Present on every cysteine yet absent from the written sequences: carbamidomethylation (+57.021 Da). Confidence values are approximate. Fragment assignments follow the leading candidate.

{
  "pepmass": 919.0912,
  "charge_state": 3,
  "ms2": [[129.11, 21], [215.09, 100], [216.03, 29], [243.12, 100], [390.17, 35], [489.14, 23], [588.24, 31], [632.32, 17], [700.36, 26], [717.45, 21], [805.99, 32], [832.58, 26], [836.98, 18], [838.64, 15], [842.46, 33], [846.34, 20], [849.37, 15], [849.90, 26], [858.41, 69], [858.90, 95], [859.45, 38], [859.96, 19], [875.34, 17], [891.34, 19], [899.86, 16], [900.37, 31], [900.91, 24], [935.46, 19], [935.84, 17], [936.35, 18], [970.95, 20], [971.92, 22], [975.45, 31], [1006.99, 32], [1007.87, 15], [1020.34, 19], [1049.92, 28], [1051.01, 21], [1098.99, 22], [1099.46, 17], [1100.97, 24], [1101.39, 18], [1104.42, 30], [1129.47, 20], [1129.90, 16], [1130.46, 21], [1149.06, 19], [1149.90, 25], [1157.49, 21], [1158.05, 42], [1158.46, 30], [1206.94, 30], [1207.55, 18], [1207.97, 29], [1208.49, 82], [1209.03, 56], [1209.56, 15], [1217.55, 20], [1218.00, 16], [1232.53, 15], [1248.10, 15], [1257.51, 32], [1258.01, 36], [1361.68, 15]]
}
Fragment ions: a2 = 215.09 | b2 = 243.12 | y3 = 390.17 | y4 = 489.14 | y5 = 588.24 | y6-NH3 = 700.36 | y6 or b8 = 717.45 | y23^3 = 838.64 | y7 = 846.34 | y14^2 = 858.90 | b17^2 = 891.34 | y16-H3PO4^2 = 935.46 | b19-H3PO4^2 or y17-H3PO4^2 = 970.95 | y8 = 975.45 | y17^2 or b19^2 = 1020.34 | y19^2 = 1098.99 | y9 = 1104.42 | y20^2 = 1149.90 | y22-H3PO4^2 = 1157.49 | y22^2 = 1206.94 | b23-H2O^2 = 1218.00 | y10 = 1232.53 | y23-H2O^2 = 1248.10 | y23^2 = 1257.51 | y11 = 1361.68
Suggested sequence: LETGGTSAAAT(+79.97)PKEEKEEEEVVSQR (confidence 99%)
Chemical formula: C110H184N31O49P; Precursor error: -2.9 ppm; Measured neutral mass: 2754.252 Da

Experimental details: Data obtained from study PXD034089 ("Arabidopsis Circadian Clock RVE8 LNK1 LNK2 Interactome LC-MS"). The sample originates from Arabidopsis thaliana. Experimental condition: material: seedlings; medium: half-strength Murashige and Skoog agar with 1% sucrose; setting: 12 h light:12 h dark, 22 °C. For these measurements the instrument was Orbitrap Fusion Lumos. Fragments were measured at unit resolution, so match them within 0.5 m/z.